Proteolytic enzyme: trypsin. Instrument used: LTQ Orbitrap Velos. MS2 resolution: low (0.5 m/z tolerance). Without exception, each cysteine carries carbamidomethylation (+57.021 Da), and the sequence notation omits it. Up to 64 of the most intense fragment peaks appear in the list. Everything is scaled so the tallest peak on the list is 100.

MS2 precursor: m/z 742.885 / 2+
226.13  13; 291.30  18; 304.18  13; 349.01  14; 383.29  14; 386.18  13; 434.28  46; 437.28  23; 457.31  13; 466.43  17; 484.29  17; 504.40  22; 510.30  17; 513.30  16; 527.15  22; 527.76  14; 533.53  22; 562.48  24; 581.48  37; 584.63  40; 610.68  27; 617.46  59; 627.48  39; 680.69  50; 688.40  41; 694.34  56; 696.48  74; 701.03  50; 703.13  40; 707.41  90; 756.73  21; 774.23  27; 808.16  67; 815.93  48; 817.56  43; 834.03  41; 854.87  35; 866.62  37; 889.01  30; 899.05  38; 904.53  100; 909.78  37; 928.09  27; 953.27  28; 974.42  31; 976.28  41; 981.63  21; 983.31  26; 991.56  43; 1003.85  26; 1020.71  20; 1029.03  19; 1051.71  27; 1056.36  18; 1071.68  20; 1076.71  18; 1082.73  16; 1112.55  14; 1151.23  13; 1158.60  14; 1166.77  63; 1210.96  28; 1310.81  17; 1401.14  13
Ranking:
1. (+42.01)-YLDFSSIITEVR (85%)
PTMs: acetylation on the N-terminus; Chemical formula: C68H105N15O22; Monoisotopic mass: 1483.7559 Da; Bonds covered: 8 of 11; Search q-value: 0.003
Identified fragments:
291.30	a2
434.28	b3
504.40	y4
581.48	b4
617.46	y5
817.56	y7
904.53	y8
981.63	b8
1051.71	y9
1082.73	b9
1166.77	y10
1310.81	b11